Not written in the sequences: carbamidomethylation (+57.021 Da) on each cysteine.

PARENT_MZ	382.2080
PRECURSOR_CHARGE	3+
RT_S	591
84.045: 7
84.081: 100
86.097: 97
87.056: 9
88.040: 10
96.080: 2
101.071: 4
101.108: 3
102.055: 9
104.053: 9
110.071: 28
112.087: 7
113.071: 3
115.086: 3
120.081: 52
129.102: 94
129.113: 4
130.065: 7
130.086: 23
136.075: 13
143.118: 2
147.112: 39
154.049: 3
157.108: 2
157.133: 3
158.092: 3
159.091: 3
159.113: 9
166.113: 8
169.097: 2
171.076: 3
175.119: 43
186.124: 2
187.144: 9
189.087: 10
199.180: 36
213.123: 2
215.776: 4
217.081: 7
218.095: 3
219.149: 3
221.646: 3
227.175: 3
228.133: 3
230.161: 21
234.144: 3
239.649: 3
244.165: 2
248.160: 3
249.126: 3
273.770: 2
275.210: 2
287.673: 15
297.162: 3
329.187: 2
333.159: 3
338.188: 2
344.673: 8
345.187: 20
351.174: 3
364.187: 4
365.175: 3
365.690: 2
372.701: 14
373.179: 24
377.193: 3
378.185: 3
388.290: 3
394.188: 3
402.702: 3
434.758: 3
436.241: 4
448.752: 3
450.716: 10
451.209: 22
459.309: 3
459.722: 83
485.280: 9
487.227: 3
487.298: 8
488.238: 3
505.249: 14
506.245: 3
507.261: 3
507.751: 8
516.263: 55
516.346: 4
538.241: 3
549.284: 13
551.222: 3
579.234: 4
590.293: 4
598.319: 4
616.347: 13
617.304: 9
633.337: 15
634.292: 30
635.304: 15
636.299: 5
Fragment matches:
84.081  imm K-NH3
86.097  imm L/I
87.056  imm N
88.040  imm D
101.108  imm K
112.087  imm R-NH3
129.113  imm R
157.108  y1-H2O
158.092  y1-NH3
166.113  y2++
175.119  y1
199.180  a2
221.646  y3-NH3++
227.175  b2
230.161  y3++
287.673  y4++
345.187  y5++
394.188  y6-NH3++
402.702  y6++
450.716  y7-H2O++
451.209  y7-NH3++
459.309  y3
459.722  y7++
507.261  y8-H2O++
507.751  y8-NH3++
516.263  y8++
Putative peptide: LLNDDDKRR (0.99)
PTMs: none
Theoretical neutral mass: 1143.5996 Da
Error: +2.2 ppm
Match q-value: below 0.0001
Protein: EF-hand domain-containing protein (100122569, A0A7M7QUS1)
Location: 149-157
Protein's organism: Nasonia vitripennis
Residues whose order the peaks leave open: none

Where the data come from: The sample under study is from Nasonia vitripennis. Proteolytic enzyme: trypsin. Instrument | Q Exactive HF.